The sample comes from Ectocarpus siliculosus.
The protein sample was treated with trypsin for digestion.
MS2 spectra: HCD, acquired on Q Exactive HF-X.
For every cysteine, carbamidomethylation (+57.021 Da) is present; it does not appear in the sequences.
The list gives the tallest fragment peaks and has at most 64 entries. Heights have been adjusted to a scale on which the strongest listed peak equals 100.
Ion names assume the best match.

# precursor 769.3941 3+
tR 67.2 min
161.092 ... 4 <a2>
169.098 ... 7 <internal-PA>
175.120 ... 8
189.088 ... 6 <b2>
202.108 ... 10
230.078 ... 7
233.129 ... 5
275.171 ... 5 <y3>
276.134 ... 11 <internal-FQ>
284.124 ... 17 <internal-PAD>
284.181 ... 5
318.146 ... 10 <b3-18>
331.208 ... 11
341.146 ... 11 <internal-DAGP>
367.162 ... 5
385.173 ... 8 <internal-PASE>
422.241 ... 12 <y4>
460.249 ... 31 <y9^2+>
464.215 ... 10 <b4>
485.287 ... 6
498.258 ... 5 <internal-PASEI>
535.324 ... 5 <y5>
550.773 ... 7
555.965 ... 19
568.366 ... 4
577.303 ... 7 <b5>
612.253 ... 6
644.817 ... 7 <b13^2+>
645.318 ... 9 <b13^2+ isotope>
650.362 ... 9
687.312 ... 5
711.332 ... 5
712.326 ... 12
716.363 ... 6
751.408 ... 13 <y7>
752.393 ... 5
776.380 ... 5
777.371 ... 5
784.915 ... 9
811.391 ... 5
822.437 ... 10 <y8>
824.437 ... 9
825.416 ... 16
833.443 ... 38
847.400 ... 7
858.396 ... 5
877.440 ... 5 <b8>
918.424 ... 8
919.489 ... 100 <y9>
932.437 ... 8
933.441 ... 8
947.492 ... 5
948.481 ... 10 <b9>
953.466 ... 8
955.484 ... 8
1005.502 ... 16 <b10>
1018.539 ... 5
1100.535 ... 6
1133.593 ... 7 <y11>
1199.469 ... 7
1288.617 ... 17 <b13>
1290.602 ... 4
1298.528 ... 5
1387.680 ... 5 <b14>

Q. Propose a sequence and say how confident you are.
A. STFQIKGDAGPADVPASEIFAGK
Confidence in the match: 99%